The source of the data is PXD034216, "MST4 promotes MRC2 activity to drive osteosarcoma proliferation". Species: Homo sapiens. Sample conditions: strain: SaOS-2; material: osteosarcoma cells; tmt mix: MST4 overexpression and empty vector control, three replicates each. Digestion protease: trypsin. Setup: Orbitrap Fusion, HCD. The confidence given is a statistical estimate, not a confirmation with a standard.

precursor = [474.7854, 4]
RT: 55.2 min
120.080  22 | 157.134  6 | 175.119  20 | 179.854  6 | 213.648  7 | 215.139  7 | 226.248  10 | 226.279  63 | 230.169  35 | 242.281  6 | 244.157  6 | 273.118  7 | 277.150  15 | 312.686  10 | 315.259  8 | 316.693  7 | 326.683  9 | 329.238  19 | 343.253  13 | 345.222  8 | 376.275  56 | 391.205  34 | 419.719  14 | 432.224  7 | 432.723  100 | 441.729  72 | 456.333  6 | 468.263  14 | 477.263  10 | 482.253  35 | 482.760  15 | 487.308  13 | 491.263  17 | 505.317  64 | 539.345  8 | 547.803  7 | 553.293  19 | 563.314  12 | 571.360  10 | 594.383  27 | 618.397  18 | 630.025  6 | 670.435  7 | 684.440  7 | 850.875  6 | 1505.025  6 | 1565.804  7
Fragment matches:
  376.275 y1+ +K(tmt)
  505.317 y2+ +E
  618.397 y3+ +L
  553.293 b3+ +(tmt)-EGH
  277.150 b3++
  326.683 b4++ +V
  391.205 b5++ +E
  441.729 b6++ +T
  491.263 b7++ +V
  547.803 b8++ +L
  487.308 y2-H2O+
  244.157 y2-H2O++
  432.723 b6-H2O++
  482.253 b7-H2O++
  230.169 tag ion
Putative peptide: (tmt)-EGHVETVLALLEK(tmt) (confidence 0.99)
PTMs: a TMT 6/10/11-plex tag on the N-terminus and a TMT 6/10/11-plex tag on K13
Elemental formula: C80[13C]8H148N18[15N]2O25
Calculated monoisotopic mass: 1895.1134 Da
Intensity explained: 57%
Cleavages seen: 9 of 12
Protein's organism: Homo sapiens
Neutral mass: 1895.112 Da